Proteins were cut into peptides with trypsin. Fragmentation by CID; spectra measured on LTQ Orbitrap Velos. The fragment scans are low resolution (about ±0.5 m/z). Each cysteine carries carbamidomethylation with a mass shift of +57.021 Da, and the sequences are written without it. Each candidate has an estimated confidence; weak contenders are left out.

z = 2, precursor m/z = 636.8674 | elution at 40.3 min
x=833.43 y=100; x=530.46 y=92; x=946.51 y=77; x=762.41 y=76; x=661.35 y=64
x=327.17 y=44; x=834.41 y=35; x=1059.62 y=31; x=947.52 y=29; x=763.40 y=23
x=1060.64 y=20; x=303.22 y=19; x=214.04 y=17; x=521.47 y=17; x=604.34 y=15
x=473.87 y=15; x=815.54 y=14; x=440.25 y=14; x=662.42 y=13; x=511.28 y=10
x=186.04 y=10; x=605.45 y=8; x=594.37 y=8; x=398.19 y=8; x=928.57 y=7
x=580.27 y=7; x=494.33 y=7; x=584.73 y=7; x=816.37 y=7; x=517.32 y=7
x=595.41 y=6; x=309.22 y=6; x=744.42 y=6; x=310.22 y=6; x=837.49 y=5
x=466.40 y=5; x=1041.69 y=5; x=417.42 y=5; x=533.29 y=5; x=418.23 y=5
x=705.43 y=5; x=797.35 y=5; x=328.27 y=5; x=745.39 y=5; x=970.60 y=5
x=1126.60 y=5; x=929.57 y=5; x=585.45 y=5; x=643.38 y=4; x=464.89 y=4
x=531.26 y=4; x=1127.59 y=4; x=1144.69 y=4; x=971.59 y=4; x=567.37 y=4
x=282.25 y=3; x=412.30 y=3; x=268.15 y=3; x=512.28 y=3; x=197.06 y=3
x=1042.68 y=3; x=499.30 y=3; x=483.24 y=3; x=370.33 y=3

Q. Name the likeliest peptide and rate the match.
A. NVILATGSVDRK, high

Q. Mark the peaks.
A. 186.04 a2; 197.06 b2-17; 214.04 b2; 303.22 y2; 309.22 b3-18; 327.17 b3; 412.30 a4; 418.23 y3; 440.25 b4; 473.87 y9^2; 483.24 a5; 494.33 b5-17; 499.30 y4-18; 511.28 b5; 512.28 b5 M+1; 517.32 y4; 521.47 y10-18^2; 530.46 y10^2; 594.37 b6-18; 604.34 y5; 605.45 y5 M+1; 643.38 y6-18; 661.35 y6; 662.42 y6 M+1; 744.42 y7-18; 762.41 y7; 763.40 y7 M+1; 833.43 y8; 834.41 y8 M+1; 837.49 b9-18; 928.57 y9-18; 946.51 y9; 947.52 y9 M+1; 970.60 b10; 971.59 b10 M+1; 1041.69 y10-18; 1042.68 y10-18 M+1; 1059.62 y10; 1060.64 y10 M+1; 1126.60 b11; 1127.59 b11 M+1

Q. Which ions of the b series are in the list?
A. b2, b3, b4, b5, b10 and b11.

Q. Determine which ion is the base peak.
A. At m/z 833.43: y8, corresponding to the last 8 residues (ATGSVDRK), charge 1+.

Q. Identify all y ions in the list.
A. y2, y3, y4, y5, y6, y7, y8, y9 and y10.

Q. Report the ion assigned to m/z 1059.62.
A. For m/z 1059.62, the assignment is y10: the last 10 residues (ILATGSVDRK), charge 1+.